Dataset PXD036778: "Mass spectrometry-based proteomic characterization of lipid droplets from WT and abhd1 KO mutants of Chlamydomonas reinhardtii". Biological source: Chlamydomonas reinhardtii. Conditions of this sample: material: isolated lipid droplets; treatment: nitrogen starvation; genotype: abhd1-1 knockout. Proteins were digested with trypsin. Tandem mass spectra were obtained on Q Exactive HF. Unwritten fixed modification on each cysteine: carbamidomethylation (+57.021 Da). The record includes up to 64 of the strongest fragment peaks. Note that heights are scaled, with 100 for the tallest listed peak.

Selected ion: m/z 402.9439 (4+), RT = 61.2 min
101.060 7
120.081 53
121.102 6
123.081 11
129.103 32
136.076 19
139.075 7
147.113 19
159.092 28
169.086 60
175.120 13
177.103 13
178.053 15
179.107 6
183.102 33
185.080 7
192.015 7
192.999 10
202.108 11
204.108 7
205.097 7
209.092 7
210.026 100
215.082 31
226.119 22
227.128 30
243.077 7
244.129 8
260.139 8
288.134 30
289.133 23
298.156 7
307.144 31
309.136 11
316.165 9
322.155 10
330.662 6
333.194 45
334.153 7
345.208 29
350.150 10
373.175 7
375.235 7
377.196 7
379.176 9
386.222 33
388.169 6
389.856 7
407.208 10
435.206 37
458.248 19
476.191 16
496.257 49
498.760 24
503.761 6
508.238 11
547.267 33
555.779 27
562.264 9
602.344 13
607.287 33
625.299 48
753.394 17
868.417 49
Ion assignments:
ion	m/z
y1 +K	147.113
y2 +W	333.194
y3 +Y	496.257
y4 +E	625.299
y5 +K	753.394
y5^2	377.196
y6 +D	868.417
y7^2 +K	498.760
y8^2 +N	555.779
y1-18	129.103
y2-17	316.165
y4-18	607.287
y8-17^2	547.267
b3-64	288.134
b4-64	435.206
internal DKE	373.175
imm(F)	120.081
imm(Y)	136.076
imm(W)	159.092
Putative peptide: M[Oxidation]FGFNKDKEYWK (almost certain, 99%)
Formula: C76H105N17O20S | Calculated monoisotopic mass: 1607.7443 Da | Error: +1.4 ppm | Explained intensity: 44% | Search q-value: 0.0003 | Source protein: ADP,ATP carrier protein (ABT, P27080) | Residues: 99-110 | Precursor neutral mass: 1607.746 Da | Order not shown by the fragments: M1-F4